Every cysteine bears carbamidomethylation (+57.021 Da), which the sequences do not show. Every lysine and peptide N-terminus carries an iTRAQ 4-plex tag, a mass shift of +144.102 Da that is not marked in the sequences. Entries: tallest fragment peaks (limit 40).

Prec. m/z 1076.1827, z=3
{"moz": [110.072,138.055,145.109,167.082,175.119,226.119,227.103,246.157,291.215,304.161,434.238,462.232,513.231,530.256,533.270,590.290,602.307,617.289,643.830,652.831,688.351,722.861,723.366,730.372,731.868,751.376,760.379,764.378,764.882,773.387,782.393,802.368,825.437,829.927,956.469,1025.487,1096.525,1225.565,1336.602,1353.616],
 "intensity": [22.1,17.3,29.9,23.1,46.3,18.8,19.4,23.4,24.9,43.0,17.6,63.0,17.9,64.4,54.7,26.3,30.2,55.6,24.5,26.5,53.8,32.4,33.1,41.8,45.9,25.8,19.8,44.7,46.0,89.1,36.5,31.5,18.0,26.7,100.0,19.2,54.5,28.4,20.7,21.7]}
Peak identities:
  175.119 y1 +R
  304.161 y2 +E
  530.256 y4 +PE
  617.289 y5 +S
  730.372 y6 +L
  956.469 y8 +PE
  246.157 b1 +T
  462.232 b3 +SE
  533.270 b4 +A
  590.290 b5 +G
  802.368 b7 +PD
  602.307 b9(2+) +KE
  652.831 b10(2+) +T
  688.351 b11(2+) +A
  731.868 b12(2+) +S
  782.393 b13(2+) +T
  513.231 y4-NH3
  1025.487 y9-H3PO4
  1096.525 y10-H3PO4
  1225.565 y11-H3PO4
  1353.616 y12-H3PO4
  643.830 b10-H2O(2+)
  722.861 b12-H2O(2+)
  773.387 b13-H2O(2+)
  829.927 b14-H2O(2+)
  434.238 a3
  226.119 internal AGP
  227.103 internal PE
  145.109 tag ion
  723.366 b12-H2O(2+) isotope
Candidate: TSEAGPDKETASTLVQEAS(ph)PELSPEER
ID confidence: 0.99
Alternatives: none
Modifications: phosphorylation on S19
Error: +2.9 ppm
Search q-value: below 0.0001
Precursor neutral mass: 3225.526 Da
Stretches of unproven order: S2-E3, P6-D7, K8-E9, L14-S19, P20-E21, P24-E25

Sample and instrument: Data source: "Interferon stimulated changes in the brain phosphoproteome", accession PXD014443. Sample source (organism): Mus musculus. Sample conditions: material: primary astrocytes; extract: singly phosphorylated peptides; fraction: 2. The digesting enzyme was trypsin. Run on Q Exactive.